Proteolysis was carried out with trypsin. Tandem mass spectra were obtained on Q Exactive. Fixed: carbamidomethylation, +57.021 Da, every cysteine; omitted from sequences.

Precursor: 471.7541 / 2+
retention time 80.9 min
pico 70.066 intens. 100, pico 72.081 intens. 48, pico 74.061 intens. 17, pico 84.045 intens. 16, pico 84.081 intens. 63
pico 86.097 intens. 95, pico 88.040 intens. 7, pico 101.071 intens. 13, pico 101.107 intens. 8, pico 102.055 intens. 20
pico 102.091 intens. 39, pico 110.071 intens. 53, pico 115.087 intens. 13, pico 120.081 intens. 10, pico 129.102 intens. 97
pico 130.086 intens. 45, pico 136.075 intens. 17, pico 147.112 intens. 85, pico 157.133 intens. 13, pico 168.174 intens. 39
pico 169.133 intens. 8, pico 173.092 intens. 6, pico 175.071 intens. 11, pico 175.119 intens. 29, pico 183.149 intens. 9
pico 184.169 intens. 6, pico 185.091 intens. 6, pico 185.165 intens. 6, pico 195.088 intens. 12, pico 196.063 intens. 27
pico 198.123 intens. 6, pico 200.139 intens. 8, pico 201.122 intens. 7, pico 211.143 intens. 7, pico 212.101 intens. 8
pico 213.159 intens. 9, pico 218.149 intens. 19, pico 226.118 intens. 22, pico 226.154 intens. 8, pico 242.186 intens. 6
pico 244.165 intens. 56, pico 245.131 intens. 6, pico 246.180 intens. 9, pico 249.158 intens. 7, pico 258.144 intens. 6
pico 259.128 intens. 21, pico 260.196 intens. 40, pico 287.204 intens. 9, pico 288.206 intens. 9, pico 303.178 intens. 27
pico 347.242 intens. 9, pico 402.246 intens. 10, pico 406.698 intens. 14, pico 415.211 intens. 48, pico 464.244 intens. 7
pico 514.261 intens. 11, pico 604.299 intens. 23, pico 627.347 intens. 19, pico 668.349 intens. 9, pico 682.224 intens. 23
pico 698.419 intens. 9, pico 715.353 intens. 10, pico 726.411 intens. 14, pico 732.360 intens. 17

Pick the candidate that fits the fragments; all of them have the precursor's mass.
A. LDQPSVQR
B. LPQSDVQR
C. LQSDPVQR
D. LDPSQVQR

Answer: B

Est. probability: 0.99
Identified fragments: 175.119 -> y_1 | 303.178 -> y_2 | 402.246 -> y_3 | 604.299 -> y_5 | 732.360 -> y_6 | 415.211 -> y_7^2+ | 211.143 -> b_2 | 406.698 -> y_7-17^2+ | 183.149 -> a_2 | 70.066 -> imm. P | 72.081 -> imm. V | 84.045 -> imm. Q-17 | 86.097 -> imm. L/I | 88.040 -> imm. D | 101.071 -> imm. Q